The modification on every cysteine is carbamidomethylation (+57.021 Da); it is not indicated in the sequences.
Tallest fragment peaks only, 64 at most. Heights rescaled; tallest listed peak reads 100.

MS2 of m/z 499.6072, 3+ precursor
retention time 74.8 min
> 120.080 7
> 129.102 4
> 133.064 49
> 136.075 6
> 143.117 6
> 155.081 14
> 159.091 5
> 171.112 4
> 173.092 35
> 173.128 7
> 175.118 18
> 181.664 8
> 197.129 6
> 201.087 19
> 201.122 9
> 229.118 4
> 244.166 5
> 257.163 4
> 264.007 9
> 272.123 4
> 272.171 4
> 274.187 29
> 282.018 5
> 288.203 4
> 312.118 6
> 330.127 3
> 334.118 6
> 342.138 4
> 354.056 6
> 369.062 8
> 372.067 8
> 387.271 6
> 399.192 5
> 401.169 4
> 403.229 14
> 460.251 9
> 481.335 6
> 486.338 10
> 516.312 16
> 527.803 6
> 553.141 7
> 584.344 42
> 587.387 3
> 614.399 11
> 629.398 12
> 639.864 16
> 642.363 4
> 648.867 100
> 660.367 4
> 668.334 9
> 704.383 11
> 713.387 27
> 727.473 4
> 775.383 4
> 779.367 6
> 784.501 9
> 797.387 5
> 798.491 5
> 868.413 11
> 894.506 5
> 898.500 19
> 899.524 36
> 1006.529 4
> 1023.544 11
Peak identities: [(155.081, "int PG"), (173.092, "a2"), (175.118, "y1"), (201.087, "b2"), (201.122, "int DI-CO"), (229.118, "int DI"), (257.163, "y2-NH3"), (274.187, "y2"), (312.118, "b3-H2O"), (330.127, "b3"), (403.229, "y3"), (516.312, "y4"), (527.803, "y9++"), (584.344, "y10++"), (629.398, "y5"), (639.864, "y11-H2O++"), (648.867, "y11++"), (704.383, "y12-H2O++"), (713.387, "y12++"), (868.413, "b8"), (898.500, "y8")]
Top hit: AEELRPGDIIEVR (99%)
PTMs: none | Molecular formula: C64H109N19O22 | Intensity explained: 56% | Cleavages seen: 10 of 12 | From protein: Probable cation-transporting ATPase I (ctpH, P96271) | Protein's organism: Mycobacterium tuberculosis | Precursor neutral mass: 1495.800 Da | Stretches of unproven order: P6-D8
Probable co-eluting peptide: VNGLQVVLR (2+, m/z 499.31): y2 288.203, y3 387.271, y4 486.338, y5 614.399, y7 784.501

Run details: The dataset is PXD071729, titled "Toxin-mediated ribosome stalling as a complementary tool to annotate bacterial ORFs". The biological material was derived from Mycobacterium tuberculosis H37Rv. Digestion protease: trypsin. The peptides were measured on Orbitrap Eclipse.